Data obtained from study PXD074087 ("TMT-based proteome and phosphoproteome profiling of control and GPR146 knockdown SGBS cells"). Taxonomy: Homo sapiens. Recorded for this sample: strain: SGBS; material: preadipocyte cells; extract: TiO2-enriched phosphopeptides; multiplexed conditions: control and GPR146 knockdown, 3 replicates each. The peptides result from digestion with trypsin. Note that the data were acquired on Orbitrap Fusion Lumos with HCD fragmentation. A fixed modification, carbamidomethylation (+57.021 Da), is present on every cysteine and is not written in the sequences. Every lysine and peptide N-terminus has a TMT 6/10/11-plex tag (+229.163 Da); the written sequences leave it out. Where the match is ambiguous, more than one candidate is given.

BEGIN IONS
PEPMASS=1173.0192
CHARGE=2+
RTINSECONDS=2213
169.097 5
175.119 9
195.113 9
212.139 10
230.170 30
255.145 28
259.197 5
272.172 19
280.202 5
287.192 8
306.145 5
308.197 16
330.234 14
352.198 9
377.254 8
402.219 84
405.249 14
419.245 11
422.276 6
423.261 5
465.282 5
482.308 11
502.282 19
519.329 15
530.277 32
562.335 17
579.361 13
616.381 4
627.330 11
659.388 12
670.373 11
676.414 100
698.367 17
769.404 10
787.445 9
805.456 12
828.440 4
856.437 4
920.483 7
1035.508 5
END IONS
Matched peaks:
175.12 → y1+
272.17 → y2+
482.31 → y4+
579.36 → y5+
676.41 → y6+
805.46 → y7+
920.48 → y8+
1035.51 → y9+
287.19 → b1+
402.22 → b2+
530.28 → b3+
627.33 → b4+
698.37 → b5+
769.40 → b6+
856.44 → b7+
255.15 → y2-NH3+
465.28 → y4-NH3+
562.34 → y5-NH3+
659.39 → y6-NH3+
787.45 → y7-H2O+
259.20 → a1+
502.28 → a3+
670.37 → a5+
828.44 → a7+
169.10 → internal PA
195.11 → internal PP
308.20 → internal PPL
405.25 → internal PPPL
230.17 → tag ion
Putative IDs:
- GDQPAASGDS[+79.9663]DDDEPPPLPR, probability 80%
- GDQPAAS[+79.9663]GDSDDDEPPPLPR, probability 5%
Positional isomers that this scan does not fully resolve.
Protein: Membrane-associated progesterone receptor component 1 (PGRMC1, O00264)
Protein positions: 48-67
Organism: Homo sapiens